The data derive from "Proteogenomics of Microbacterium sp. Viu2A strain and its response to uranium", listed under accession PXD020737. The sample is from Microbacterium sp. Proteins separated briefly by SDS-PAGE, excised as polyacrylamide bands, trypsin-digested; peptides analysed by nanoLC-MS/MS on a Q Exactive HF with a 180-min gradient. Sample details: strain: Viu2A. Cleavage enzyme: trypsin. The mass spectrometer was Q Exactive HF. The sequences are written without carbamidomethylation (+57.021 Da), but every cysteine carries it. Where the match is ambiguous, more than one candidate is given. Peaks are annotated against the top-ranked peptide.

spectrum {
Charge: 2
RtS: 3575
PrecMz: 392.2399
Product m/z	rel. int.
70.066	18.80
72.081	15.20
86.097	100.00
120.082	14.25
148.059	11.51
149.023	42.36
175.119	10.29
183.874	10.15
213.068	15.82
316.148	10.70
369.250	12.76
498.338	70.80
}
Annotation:
mz,ion
175.12,y1 +R
498.34,y4 +PLI
70.07,imm P
86.10,imm L/I
Peptide call: GDLPLIR (0.85); or something unlisted (0.15)
Precursor mass error: +0.3 ppm | Matched intensity: 60% | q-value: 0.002 | Observed mass: 782.465 Da